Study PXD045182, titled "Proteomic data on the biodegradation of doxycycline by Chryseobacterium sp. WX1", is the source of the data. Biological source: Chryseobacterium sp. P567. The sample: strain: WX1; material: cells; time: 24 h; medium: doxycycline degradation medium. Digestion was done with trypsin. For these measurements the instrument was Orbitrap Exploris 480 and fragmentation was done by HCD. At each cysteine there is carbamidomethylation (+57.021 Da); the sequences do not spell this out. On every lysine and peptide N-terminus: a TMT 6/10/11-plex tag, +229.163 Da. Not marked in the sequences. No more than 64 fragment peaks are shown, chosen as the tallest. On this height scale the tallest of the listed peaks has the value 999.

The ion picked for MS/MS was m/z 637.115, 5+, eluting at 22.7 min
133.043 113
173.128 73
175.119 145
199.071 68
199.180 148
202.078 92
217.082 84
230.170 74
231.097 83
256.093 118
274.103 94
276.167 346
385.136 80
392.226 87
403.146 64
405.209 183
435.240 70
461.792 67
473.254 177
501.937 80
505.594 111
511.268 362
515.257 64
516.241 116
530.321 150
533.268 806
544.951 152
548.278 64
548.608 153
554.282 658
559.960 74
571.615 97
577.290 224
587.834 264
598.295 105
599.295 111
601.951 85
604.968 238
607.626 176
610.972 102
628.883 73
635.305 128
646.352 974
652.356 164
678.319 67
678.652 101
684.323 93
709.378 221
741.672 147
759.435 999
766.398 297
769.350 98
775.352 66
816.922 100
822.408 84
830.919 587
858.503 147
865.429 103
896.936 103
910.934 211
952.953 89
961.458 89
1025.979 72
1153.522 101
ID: KYTAHDENNECTEGDTVLIQETR
How sure: near certain
PTMs: only the fixed ones
Monoisotopic mass: 3180.5399 Da
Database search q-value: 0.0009
Observed mass: 3180.539 Da
Stretches of unproven order: K1-A4, G14-D15
Explained peaks:
133.04 Imm-C(cam)
175.12 y1
199.07 int DT-H2O
217.08 int DT
230.17 tag ion
231.10 int TE
256.09 int GDT-H2O
274.10 int GDT
276.17 y2
392.23 b6^3
403.15 int TEGD
405.21 y3
435.24 b7^3
461.79 b4^2
473.25 b8^3
511.27 b9^3
515.26 y4-H2O
516.24 y4-NH3
530.32 b5^2
533.27 y4
554.28 b10^3
587.83 b6^2
607.63 b11^3
646.35 y5
652.36 b7^2
684.32 b13^3
709.38 b8^2
741.67 b15^3
759.44 y6
766.40 b9^2
775.35 b16^3
822.41 b10-NH3^2
830.92 b10^2
858.50 y7
910.93 b11^2
952.95 b12-NH3^2
961.46 b12^2
1025.98 b13^2
1153.52 b16-H2O^2